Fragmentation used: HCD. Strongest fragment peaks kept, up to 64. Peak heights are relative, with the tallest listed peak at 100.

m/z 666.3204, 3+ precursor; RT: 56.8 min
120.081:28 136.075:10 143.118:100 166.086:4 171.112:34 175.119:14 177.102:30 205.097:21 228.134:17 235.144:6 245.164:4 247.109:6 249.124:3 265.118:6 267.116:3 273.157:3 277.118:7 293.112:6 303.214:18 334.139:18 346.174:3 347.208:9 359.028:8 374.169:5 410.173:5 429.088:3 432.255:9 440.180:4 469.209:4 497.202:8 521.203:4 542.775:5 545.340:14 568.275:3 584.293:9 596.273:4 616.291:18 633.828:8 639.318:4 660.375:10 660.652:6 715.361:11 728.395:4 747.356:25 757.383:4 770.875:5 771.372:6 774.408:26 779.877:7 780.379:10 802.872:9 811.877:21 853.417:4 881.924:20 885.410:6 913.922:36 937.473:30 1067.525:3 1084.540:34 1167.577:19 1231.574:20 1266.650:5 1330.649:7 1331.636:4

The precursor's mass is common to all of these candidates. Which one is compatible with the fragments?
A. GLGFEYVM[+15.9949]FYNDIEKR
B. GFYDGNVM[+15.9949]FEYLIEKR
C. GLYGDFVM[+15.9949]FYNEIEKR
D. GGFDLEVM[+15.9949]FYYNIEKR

Answer A: GLGFEYVM[+15.9949]FYNDIEKR. Matched b and y ions: 17 for A, 5 for B, 6 for C and 4 for D.

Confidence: secure, 99%
Annotation: a2 143.12, y14^2 913.92, y8 1084.54, b2 171.11, y7 937.47, int GF-CO 177.10, imm. F 120.08, y6 774.41, y11^2 747.36, y12^2 811.88, int GF 205.10, y14-CH4SO^2 881.92, y9 1231.57, y9-CH4SO 1167.58, y2 303.21, y9^2 616.29, int GFE 334.14, b3 228.13, y1 175.12, y4 545.34, y11-CH4SO^2 715.36, imm. Y 136.08, y12-CH4SO^2 isotope 780.38, y3 432.26, y9-CH4SO^2 584.29, y12-H2O^2 802.87, int GFEY 497.20, y12-CH4SO^2 779.88, y10 1330.65, int FE 277.12, int EY 293.11, int EY-CO 265.12, int VM[+15.9949] 247.11, y13^2 885.41, int YVM[+15.9949] 410.17, y8^2 542.78, y10-CH4SO 1266.65, y6-NH3 757.38, y13-CH4SO^2 853.42, int FEY 440.18, int FE-CO 249.12